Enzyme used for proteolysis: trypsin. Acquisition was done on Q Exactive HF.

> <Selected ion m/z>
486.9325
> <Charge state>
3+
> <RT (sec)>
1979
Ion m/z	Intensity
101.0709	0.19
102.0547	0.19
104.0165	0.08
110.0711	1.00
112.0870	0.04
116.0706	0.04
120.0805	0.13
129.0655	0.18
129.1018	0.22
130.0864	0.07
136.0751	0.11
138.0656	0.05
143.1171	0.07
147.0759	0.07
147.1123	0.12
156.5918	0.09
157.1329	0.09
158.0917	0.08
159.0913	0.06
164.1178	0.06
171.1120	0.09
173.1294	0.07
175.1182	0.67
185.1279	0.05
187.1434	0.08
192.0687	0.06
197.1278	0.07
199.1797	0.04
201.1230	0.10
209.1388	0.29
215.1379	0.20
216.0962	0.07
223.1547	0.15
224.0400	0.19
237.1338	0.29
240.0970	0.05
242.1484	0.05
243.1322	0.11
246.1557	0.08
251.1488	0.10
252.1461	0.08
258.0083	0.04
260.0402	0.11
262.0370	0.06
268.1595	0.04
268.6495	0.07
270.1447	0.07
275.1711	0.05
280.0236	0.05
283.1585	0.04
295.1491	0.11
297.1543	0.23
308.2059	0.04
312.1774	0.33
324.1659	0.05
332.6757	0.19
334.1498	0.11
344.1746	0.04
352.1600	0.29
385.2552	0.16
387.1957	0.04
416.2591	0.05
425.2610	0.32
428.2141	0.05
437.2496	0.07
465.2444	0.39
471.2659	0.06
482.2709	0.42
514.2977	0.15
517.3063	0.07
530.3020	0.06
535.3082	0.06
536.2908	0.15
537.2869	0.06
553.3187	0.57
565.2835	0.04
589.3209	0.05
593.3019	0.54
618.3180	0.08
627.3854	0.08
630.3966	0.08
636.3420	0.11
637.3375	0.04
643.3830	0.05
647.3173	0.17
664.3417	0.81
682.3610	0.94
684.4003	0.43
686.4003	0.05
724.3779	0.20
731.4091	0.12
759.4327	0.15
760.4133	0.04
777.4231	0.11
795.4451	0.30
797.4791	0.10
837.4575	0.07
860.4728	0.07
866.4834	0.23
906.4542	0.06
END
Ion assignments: 175.1182 [y1]; 312.1774 [y2]; 156.5918 [y2 2+]; 425.2610 [y3]; 553.3187 [y4]; 682.3610 [y5]; 795.4451 [y6]; 866.4834 [y7]; 237.1338 [b2]; 352.1600 [b3]; 465.2444 [b4]; 593.3019 [b5]; 297.1543 [b5 2+]; 664.3417 [b6]; 332.6757 [b6 2+]; 777.4231 [b7]; 158.0917 [y1-NH3]; 295.1491 [y2-NH3]; 535.3082 [y4-H2O]; 536.2908 [y4-NH3]; 268.6495 [y4-NH3 2+]; 334.1498 [b3-H2O]; 647.3173 [b6-NH3]; 209.1388 [a2]; 324.1659 [a3]; 437.2496 [a4]; 636.3420 [a6]; 157.1329 [int(AL-CO)]; 185.1279 [int(AL)]; 215.1379 [int(LE-CO)]; 223.1547 [int(IH-CO)]; 242.1484 [int(LQ)]; 243.1322 [int(LE)]; 251.1488 [int(IH)]; 428.2141 [int(DLQA)]; 101.0709 [Imm-Q]; 102.0547 [Imm-E]; 110.0711 [Imm-H]; 112.0870 [Imm-R-NH3]
Proposed peptide: HVDLQALEQIHR
Reliability: 0.99
Chemical formula: C63H103N21O19; Calculated monoisotopic mass: 1457.7739 Da; Explained intensity: 64%; Bonds covered: 10 of 11; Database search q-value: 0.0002; Measured neutral mass: 1457.776 Da